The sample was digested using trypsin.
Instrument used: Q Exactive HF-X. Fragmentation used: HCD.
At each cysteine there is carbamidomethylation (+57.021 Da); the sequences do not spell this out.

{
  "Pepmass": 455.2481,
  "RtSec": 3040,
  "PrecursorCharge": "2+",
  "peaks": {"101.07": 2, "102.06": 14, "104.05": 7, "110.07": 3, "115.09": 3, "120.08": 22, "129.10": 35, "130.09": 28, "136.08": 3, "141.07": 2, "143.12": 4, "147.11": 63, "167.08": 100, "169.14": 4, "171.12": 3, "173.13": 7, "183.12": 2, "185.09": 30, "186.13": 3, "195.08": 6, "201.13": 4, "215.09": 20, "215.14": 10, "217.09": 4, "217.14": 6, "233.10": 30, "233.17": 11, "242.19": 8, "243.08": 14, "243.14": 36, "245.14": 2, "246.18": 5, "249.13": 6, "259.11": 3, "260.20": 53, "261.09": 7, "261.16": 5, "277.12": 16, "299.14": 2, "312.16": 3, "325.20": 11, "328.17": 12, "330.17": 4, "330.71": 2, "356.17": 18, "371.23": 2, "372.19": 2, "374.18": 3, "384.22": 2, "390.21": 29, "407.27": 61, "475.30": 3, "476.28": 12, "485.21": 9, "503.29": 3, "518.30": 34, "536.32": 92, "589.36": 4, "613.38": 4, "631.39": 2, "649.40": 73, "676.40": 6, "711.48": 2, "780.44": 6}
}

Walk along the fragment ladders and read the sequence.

A precursor at m/z 455.2481 with charge 2+ means a neutral mass of 908.482 Da.

y series, C-terminal end first, starting from the mass of water plus a proton (19.018):
y1 147.11: +128.09 = K
y2 260.20: +113.09 = L/I
y3 407.27: +147.07 = F
y4 536.32: +129.05 = E
y5 649.40: +113.08 = L/I
y6 780.44: +131.04 = M
Step from the last y ion to MH+: 129.05 = E

b series, N-terminal end first, starting from the mass of a proton (1.007):
b2 261.09: +260.08 = a mass that would fit E + M
b3 374.18: +113.09 = L/I

Peptide match EMIEFLK; calc. mass 908.468 Da. Telling L from I takes more than these masses.

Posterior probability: 99%
Labelled peaks: 102.06 a1 | 104.05 imm(M) | 120.08 imm(F) | 129.10 y1-H2O | 130.09 y1-NH3 | 147.11 y1 | 215.14 internal IE-CO | 217.14 internal MI-CO | 233.10 a2 | 233.17 internal FL-CO | 242.19 y2-H2O | 243.08 b2-H2O | 243.14 internal IE | 245.14 internal MI | 249.13 internal EF-CO | 259.11 internal EF-H2O | 260.20 y2 | 261.09 b2 | 261.16 internal FL | 277.12 internal EF | 325.20 y5^2+ | 356.17 b3-H2O | 374.18 b3 | 390.21 internal IEF | 407.27 y3 | 485.21 b4-H2O | 503.29 internal IEFL | 518.30 y4-H2O | 536.32 y4 | 631.39 y5-H2O | 649.40 y5 | 780.44 y6